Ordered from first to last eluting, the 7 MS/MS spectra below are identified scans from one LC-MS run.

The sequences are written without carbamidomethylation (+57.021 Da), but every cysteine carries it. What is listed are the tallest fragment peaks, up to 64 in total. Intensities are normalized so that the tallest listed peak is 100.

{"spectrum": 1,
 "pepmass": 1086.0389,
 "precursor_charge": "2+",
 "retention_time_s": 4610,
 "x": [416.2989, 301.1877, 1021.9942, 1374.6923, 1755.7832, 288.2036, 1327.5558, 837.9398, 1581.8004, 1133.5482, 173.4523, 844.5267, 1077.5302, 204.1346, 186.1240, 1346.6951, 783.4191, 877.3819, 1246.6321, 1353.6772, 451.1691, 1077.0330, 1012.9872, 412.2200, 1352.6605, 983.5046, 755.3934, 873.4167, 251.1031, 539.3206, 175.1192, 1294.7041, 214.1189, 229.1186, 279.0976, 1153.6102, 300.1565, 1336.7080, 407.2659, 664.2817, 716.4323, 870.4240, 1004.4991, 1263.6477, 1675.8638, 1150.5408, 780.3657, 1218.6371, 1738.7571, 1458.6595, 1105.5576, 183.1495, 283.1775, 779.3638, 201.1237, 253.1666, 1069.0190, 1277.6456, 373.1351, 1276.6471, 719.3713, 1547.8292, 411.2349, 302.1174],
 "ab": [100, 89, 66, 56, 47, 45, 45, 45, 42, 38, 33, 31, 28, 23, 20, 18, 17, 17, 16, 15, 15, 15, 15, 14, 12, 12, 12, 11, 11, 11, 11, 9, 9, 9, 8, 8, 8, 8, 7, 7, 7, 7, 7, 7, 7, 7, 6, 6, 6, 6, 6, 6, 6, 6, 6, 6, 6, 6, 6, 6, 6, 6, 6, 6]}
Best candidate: NVNYDRDYTADIVTDIRK 90%
Elemental formula: C93H147N27O33
Share of listed intensity explained: 33%
Order taken from the database: N1-V2, N3-D5, R6-D7, Y8-D11, I12-D15, I16-R17
Fragment matches: a2+ = 186.1240, b2+ = 214.1189, internal ADI = 300.1565, y3+ = 416.2989, b11++ = 664.2817, y13++ = 783.4191, y7+ = 844.5267, b7+ = 877.3819, b17++ = 1012.9872, parent-H2O++ = 1077.0330, parent-NH3++ = 1077.5302, y11+ = 1294.7041, b11+ = 1327.5558, y13-H2O+ = 1547.8292, b15-NH3+ = 1738.7571, b15+ = 1755.7832

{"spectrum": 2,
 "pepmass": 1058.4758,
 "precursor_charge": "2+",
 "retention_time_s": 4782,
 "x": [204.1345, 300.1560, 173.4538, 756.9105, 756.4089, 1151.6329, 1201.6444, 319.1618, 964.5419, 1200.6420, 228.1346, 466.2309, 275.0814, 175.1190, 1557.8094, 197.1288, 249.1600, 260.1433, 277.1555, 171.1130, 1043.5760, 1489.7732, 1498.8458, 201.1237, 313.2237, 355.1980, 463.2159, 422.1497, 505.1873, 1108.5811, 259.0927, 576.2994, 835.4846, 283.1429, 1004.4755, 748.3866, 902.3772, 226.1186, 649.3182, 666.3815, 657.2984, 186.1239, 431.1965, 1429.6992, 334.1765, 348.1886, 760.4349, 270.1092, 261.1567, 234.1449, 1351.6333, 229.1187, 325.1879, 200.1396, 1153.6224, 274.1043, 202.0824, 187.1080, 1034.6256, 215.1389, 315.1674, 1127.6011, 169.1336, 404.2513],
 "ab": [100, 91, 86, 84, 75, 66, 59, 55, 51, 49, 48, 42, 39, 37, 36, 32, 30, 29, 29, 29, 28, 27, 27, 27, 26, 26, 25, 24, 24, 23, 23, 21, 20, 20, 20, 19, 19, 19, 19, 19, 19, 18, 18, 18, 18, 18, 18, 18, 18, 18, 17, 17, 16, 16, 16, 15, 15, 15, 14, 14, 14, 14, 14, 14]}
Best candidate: NCFTIEHQNTEYIFDGK 90%
Elemental formula: C93H134N24O31S
Share of listed intensity explained: 18%
Order taken from the database: N1-C2, T4-E6, Q8-I13, G16-K17
Fragment matches: y2-H2O+ = 186.1239, y2-NH3+ = 187.1080, y2+ = 204.1345, b2+ = 275.0814, y3+ = 319.1618, b3+ = 422.1497, y4+ = 466.2309, b4-H2O+ = 505.1873, b7+ = 902.3772, y11+ = 1351.6333

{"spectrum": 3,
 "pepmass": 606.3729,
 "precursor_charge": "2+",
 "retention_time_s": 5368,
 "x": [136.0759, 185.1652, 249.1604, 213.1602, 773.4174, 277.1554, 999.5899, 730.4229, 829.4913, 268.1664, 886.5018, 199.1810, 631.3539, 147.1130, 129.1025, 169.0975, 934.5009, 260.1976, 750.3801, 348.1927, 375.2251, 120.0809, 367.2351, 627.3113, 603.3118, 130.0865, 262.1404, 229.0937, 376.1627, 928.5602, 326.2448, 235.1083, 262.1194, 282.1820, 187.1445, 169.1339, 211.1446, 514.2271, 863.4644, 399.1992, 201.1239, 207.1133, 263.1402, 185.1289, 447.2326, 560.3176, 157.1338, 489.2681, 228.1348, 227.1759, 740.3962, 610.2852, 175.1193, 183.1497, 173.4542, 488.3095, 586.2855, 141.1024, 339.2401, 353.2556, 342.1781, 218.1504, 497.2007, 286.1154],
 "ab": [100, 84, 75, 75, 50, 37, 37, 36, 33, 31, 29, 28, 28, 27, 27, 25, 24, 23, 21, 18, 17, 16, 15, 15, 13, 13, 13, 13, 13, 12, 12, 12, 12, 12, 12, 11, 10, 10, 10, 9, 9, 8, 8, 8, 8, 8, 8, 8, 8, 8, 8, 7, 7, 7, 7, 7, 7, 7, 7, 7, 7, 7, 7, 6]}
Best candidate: IVIIGNNLDIK 99%
Elemental formula: C55H98N14O16
Share of listed intensity explained: 34%
Order taken from the database: I1-V2, G5-N7
Fragment matches: y1-H2O+ = 129.1025, y1-NH3+ = 130.0865, y1+ = 147.1130, a2+ = 185.1652, b2+ = 213.1602, y2+ = 260.1976, internal GNN = 286.1154, b3+ = 326.2448, internal NNL = 342.1781, y3+ = 375.2251, internal IGNN = 399.1992, y4+ = 488.3095, y7+ = 773.4174, y8+ = 886.5018, y9+ = 999.5899
Likely co-fragmented peptide: IPAVVVAISGGAR, 2+, precursor 605.37. Ions: y1+ = 175.1193, b2+ = 211.1446, b3+ = 282.1820, y5+ = 447.2326, y6+ = 560.3176, y7+ = 631.3539, y8+ = 730.4229, y9+ = 829.4913, y10+ = 928.5602

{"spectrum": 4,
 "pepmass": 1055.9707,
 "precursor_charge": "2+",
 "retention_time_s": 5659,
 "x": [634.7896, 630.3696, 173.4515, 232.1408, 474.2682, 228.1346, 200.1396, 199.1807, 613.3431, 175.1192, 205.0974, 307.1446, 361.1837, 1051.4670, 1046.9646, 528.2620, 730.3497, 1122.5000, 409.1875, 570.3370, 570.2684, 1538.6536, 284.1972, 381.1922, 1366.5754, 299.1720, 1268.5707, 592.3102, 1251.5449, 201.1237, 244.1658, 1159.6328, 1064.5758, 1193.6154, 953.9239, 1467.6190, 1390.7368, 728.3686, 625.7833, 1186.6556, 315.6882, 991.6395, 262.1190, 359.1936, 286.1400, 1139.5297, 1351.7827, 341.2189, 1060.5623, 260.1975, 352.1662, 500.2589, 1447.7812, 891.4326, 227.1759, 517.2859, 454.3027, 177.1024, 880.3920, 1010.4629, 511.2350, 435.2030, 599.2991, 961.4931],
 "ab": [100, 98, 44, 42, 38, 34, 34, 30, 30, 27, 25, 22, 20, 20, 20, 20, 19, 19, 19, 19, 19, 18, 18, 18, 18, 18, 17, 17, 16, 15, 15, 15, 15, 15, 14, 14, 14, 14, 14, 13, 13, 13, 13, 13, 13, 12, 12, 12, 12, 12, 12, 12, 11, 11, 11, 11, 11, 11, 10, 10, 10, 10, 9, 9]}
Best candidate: FGFGFATDEACYDIREGR 99%
Elemental formula: C93H131N25O30S
Share of listed intensity explained: 53%
Order taken from the database: F1-G2, F5-D8, A10-D13
Fragment matches: y1+ = 175.1192, a2+ = 177.1024, b2+ = 205.0974, y2+ = 232.1408, internal GFG = 262.1190, b3+ = 352.1662, y3+ = 361.1837, a4+ = 381.1922, b4+ = 409.1875, y4-NH3+ = 500.2589, y4+ = 517.2859, y9++ = 570.2684, y5-NH3+ = 613.3431, y10-H2O++ = 625.7833, y5+ = 630.3696, y10++ = 634.7896, y6-NH3+ = 728.3686, y15++ = 880.3920, y7-NH3+ = 891.4326, y16++ = 953.9239, parent-H2O++ = 1046.9646, y8-NH3+ = 1051.4670, y9-NH3+ = 1122.5000, y9+ = 1139.5297, y10-NH3+ = 1251.5449, y10+ = 1268.5707, y11-NH3+ = 1366.5754, y12-NH3+ = 1467.6190, y13-NH3+ = 1538.6536

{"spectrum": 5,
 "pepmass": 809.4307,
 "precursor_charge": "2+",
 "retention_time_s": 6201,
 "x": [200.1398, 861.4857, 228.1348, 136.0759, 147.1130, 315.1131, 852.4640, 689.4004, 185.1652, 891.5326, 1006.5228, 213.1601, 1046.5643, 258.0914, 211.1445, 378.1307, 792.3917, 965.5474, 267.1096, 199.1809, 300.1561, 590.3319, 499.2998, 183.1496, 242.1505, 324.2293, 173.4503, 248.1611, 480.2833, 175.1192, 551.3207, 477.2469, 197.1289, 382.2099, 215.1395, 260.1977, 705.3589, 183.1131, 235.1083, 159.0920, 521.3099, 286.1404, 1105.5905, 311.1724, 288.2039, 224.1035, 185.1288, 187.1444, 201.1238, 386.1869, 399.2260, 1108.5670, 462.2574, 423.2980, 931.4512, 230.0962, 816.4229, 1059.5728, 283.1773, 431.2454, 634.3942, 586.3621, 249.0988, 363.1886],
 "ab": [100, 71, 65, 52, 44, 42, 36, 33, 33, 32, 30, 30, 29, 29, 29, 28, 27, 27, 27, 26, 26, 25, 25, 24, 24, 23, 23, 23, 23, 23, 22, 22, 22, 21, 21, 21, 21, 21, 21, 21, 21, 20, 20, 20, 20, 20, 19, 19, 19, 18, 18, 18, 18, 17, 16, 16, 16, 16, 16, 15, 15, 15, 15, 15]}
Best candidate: NIGEVVTLSGWVDTK 99%
Elemental formula: C72H116N18O24
Share of listed intensity explained: 27%
Order taken from the database: N1-I2, G3-V5, T7-L8, G10-W11
Fragment matches: y1+ = 147.1130, imm W = 159.0920, a2+ = 200.1398, b2+ = 228.1348, y2+ = 248.1611, internal GEV = 286.1404, internal IGE = 300.1561, y3+ = 363.1886, internal IGEV = 399.2260, y4+ = 462.2574, y6+ = 705.3589, y7+ = 792.3917, y9+ = 1006.5228, y10+ = 1105.5905
Likely co-fragmented peptide: EHPLIVYIPCGVGGAPGGVAYGLK, 3+, precursor 808.77. Ions: y2+ = 260.1977, b2+ = 267.1096, b4+ = 477.2469, y4+ = 480.2833, y5+ = 551.3207, b5+ = 590.3319, b6+ = 689.4004, b7+ = 852.4640, y9+ = 861.4857, b8+ = 965.5474, y12+ = 1046.5643

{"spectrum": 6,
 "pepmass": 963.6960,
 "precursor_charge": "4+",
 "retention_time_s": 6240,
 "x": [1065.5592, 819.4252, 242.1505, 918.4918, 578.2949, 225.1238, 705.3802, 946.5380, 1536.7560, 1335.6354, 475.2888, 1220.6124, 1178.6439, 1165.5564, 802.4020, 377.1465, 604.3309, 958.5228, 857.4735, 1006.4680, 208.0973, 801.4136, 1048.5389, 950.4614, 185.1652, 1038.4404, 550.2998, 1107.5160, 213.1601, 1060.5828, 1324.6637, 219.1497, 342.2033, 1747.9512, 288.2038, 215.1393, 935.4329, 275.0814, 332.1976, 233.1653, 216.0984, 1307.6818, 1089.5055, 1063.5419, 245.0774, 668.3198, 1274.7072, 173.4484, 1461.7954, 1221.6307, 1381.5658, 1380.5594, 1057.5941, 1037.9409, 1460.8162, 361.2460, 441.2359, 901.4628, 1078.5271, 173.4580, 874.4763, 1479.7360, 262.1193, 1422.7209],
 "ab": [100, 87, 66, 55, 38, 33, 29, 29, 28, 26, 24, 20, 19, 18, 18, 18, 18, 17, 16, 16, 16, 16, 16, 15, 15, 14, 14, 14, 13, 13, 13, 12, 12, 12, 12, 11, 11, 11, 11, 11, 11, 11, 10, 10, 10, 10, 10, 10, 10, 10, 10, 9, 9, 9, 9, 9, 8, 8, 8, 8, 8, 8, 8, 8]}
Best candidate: LQPTELHPEMATLDCGTCNFGGDEIFVNTENTIK 90%
Elemental formula: C164H255N43O58S3
Share of listed intensity explained: 47%
Order taken from the database: L1-Q2, P3-F20, V27-N28, T32-K34
Fragment matches: internal TL = 215.1393, internal NT = 216.0984, b2-NH3+ = 225.1238, b2+ = 242.1505, internal DE = 245.0774, internal NF = 262.1193, internal CN = 275.0814, y3+ = 361.2460, internal FGGD = 377.1465, internal PTEL = 441.2359, y4+ = 475.2888, internal PTELH = 578.2949, y5+ = 604.3309, y6+ = 705.3802, y8-NH3+ = 901.4628, y8+ = 918.4918, y9-NH3+ = 1048.5389, y9+ = 1065.5592, y10+ = 1178.6439, y11+ = 1307.6818, y12+ = 1422.7209, y13+ = 1479.7360, y14+ = 1536.7560
Likely co-fragmented peptide: IVEFTDYVTPNLALSDK, 2+, precursor 963.00. Ions: b2+ = 213.1601, b3+ = 342.2033, y8+ = 857.4735, y9+ = 958.5228, y10+ = 1057.5941

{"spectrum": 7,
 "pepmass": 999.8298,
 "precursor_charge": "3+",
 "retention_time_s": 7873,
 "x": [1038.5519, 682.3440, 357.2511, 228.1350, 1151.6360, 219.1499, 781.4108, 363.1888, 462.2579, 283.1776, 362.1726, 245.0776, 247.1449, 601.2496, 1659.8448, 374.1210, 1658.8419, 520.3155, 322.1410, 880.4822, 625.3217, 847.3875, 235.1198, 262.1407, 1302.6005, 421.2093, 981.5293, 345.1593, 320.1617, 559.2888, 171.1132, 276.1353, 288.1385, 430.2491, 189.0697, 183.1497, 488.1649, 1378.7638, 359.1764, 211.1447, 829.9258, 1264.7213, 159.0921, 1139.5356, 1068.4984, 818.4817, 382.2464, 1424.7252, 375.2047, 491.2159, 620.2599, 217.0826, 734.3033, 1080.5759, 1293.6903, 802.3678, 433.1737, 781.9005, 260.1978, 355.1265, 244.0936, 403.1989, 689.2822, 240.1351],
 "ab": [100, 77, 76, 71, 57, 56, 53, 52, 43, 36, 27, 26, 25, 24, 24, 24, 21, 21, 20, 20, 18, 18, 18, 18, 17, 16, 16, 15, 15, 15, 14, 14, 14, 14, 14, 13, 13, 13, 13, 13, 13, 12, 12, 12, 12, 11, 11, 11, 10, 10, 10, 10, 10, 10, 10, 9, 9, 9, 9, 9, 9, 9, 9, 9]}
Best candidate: GIGMVFQSYAVWPHMNVFDNIAYPLK 90%
Elemental formula: C142H205N33O35S2
Share of listed intensity explained: 28%
Order taken from the database: G1-I2, V5-W12, P13-H14, N16-V17, F18-D19, N20-A22, L25-K26
Fragment matches: imm W = 159.0921, b2+ = 171.1132, b3+ = 228.1350, y2+ = 260.1978, internal GMV = 288.1385, internal SYA = 322.1410, internal MNV = 345.1593, y3+ = 357.2511, b4+ = 359.1764, internal VFQ = 375.2047, internal SYAV = 421.2093, y4+ = 520.3155, y7+ = 818.4817, y14++ = 829.9258, y9+ = 1080.5759, y11+ = 1293.6903, y12+ = 1424.7252, y14+ = 1658.8419, y14+ isotope = 1659.8448
Likely co-fragmented peptide: FVDEENLLGTVVGYVTDK, 2+, precursor 999.51. Ions: b2+ = 247.1449, y2+ = 262.1407, b3+ = 362.1726, y3+ = 363.1888, y4+ = 462.2579, b4+ = 491.2159, b5+ = 620.2599, y5+ = 625.3217, y6+ = 682.3440, b6+ = 734.3033, y7+ = 781.4108, b7+ = 847.3875, y8+ = 880.4822, y9+ = 981.5293, y10+ = 1038.5519, y11+ = 1151.6360, y12+ = 1264.7213, y13+ = 1378.7638

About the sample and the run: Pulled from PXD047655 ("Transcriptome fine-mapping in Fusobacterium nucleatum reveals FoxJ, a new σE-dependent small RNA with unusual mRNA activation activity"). Material from Fusobacterium nucleatum subsp. nucleatum ATCC 23726 was analysed. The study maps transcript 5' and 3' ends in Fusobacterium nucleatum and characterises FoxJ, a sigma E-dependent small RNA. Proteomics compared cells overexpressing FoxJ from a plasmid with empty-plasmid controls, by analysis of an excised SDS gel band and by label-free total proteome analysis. Recorded for this sample: strain: ATCC 23726; material: cells; genome: NZ_CP028109.1. The protease here was trypsin. MS instrument: Orbitrap Fusion | fragmentation: HCD.